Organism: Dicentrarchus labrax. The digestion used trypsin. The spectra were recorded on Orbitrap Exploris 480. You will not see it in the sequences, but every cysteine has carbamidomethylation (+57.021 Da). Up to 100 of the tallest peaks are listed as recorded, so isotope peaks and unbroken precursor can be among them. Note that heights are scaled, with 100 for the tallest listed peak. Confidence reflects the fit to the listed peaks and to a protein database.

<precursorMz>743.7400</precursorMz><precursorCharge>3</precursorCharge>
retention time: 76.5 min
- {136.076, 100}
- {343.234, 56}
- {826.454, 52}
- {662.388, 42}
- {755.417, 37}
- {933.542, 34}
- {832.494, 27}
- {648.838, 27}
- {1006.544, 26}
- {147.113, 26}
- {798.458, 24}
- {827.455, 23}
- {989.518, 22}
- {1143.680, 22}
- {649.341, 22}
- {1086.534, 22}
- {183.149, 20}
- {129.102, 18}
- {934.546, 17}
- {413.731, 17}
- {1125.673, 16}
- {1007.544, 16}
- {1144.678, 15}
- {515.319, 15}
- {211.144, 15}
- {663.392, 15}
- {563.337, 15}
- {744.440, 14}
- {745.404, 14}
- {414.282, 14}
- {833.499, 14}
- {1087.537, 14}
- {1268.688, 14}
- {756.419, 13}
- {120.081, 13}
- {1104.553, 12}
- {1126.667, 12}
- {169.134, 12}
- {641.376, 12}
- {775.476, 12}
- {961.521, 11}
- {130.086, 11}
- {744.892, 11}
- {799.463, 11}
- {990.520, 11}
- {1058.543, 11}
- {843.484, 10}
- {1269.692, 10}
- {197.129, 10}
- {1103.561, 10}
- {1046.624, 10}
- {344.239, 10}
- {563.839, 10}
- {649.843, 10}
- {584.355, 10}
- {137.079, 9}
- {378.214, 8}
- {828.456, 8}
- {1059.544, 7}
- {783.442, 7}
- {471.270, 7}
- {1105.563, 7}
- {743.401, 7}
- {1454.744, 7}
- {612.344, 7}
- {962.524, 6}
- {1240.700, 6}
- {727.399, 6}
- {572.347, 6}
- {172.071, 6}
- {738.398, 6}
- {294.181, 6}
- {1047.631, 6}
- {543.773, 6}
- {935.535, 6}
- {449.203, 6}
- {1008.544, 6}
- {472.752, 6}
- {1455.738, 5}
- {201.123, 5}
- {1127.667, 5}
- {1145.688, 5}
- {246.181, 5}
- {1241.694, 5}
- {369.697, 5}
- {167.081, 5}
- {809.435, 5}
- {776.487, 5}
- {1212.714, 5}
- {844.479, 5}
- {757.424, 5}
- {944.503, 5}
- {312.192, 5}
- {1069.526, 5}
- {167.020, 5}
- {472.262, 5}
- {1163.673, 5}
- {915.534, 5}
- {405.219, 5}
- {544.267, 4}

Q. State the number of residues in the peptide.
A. The peptide has 21 residues.

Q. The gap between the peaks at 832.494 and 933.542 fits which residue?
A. Peak-to-peak difference 101.048; matches threonine (T), residue mass 101.048.

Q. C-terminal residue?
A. Lysine, symbol K.

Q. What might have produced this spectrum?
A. VRTNIGNAYN[Ammonia-loss]PLTGIFTAPVK [probable, 90%]

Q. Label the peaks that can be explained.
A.
120.081,b2-NH3++
129.102,y1-H2O
130.086,y1-NH3
136.076,Imm-Y
137.079,Imm-Y iso1
147.113,y1
169.134,PV-CO internal
172.071,GN internal
183.149,PL-CO internal
197.129,PV internal
211.144,PL internal
246.181,y2
294.181,PLT-H2O internal
312.192,PLT internal
343.234,y3
344.239,y3 iso1
369.697,b7-NH3++
378.214,b7++
405.219,b8-NH3++
413.731,b8++
471.270,b4
515.319,y5
543.773,b10++
563.337,y11-H2O++
563.839,y11-H2O++ iso1
572.347,y11++
584.355,b5
612.344,y12-NH3++
641.376,b6
648.838,b12++
649.341,b12++ iso1
649.843,b12++ iso2
662.388,y6
663.392,y6 iso1
738.398,b7-NH3
755.417,b7
756.419,b7 iso1
757.424,b7 iso2
775.476,y7
776.487,y7 iso1
798.458,a8
799.463,a8 iso1
809.435,b8-NH3
826.454,b8
827.455,b8 iso1
828.456,b8 iso2
832.494,y8
833.499,y8 iso1
915.534,y9-H2O
933.542,y9
934.546,y9 iso1
961.521,a9
962.524,a9 iso1
989.518,b9
990.520,b9 iso1
1046.624,y10
1047.631,y10 iso1
1058.543,a10
1059.544,a10 iso1
1086.534,b10
1087.537,b10 iso1
1125.673,y11-H2O
1126.667,y11-H2O iso1
1127.667,y11-H2O iso2
1143.680,y11
1144.678,y11 iso1
1145.688,y11 iso2
1240.700,y12
1241.694,y12 iso1
1454.744,b14
1455.738,b14 iso1